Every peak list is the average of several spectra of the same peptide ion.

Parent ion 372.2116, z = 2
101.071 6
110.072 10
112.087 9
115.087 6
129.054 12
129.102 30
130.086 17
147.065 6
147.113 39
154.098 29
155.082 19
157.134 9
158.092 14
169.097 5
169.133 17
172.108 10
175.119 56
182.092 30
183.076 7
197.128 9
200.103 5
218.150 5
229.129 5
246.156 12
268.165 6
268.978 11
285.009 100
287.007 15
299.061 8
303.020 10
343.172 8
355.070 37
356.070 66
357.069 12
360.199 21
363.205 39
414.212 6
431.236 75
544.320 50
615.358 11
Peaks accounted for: a1 101.071 | immonium R-NH3 112.087 | y1-NH3 158.092 | a2 172.108 | y1 175.119 | b2-H2O 182.092 | b2-NH3 183.076 | b2 200.103 | y2-NH3 229.129 | y2 246.156 | y3-NH3 343.172 | y3 360.199 | prec-H2O^2 363.205 | y4-NH3 414.212 | y4 431.236 | y5 544.320 | y6 615.358
Peptide matches:
1. QAIANAR [0.99]
PTMs: none
Molecular formula: C30H54N12O10
Calculated mass: 742.4086 Da
Matched intensity: 43%

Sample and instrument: Organism(s): Escherichia coli. Fragmentation: HCD.